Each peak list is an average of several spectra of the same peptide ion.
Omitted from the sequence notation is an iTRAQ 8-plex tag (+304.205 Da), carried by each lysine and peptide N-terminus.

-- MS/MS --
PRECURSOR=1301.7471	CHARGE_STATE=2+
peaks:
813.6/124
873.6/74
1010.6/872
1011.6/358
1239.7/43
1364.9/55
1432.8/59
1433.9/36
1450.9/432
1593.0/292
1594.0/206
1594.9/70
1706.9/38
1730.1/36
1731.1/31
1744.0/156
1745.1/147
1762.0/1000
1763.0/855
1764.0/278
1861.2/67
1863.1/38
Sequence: INPLVPVDLVIDHSVQVDVAR
How sure: probable
Modifications: only the fixed ones | Bond coverage: 6 of 20 | Residues whose order the peaks leave open: I1-L4, P6-D8, L9-V10, I11-D12, S14-R21
Marked peaks: [(1762.0, "y16"), (1010.6, "y9"), (1763.0, "y16 isotope"), (1450.9, "y13"), (1011.6, "y9 isotope"), (1593.0, "b12"), (1594.0, "b12 isotope"), (1744.0, "y16-H2O"), (1745.1, "y16-H2O isotope"), (813.6, "a5"), (873.6, "y8"), (1861.2, "y17"), (1432.8, "y13-H2O"), (1364.9, "b10"), (1730.1, "b13"), (1731.1, "b13 isotope")]

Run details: Sample origin: Arabidopsis thaliana. Ions fragmented via CID. Fragments were measured at unit resolution, so match them within 0.5 m/z.